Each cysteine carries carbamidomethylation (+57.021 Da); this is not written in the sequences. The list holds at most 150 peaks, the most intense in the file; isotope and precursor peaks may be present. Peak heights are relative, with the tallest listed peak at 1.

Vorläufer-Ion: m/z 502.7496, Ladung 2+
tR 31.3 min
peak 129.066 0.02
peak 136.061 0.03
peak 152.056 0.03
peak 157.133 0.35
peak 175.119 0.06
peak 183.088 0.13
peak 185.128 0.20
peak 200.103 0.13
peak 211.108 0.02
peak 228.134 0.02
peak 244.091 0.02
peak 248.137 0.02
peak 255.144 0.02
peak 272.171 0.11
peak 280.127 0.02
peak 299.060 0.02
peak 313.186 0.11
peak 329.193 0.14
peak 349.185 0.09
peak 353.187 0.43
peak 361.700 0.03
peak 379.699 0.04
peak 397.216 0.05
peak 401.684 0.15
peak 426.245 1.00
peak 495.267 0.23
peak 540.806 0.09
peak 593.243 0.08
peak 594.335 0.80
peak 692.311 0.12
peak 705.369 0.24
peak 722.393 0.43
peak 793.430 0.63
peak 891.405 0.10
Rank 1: IAQVS[+79.9663]PGPR
Assignment confidence: very high
Modified residues: phosphorylation on S5
Monoisotopic mass: 1003.4852 Da
Mass error: -0.5 ppm
Share of listed intensity explained: 81%
Species: Homo sapiens
Assigned peaks:
mz,ion
426.245,y4+
594.335,y6-H3PO4+
793.430,y8-H3PO4+
722.393,y7-H3PO4+
157.133,a2+
495.267,y5-H3PO4+
185.128,b2+
401.684,y7-H2O++
329.193,y3+
200.103,AQ internal
692.311,y6+
313.186,b3+
272.171,y2+
891.405,y8+
593.243,y5+
175.119,y1+
397.216,y8-H3PO4++
361.700,y7-H3PO4++
248.137,y5-H3PO4++
255.144,y2-NH3+
228.134,QV internal

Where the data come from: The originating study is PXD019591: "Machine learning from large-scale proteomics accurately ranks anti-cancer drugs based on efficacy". organism=Homo sapiens. Sample details: material: cancer cell line. Digestion of the proteins employed trypsin. The mass spectrometer was Q Exactive Plus.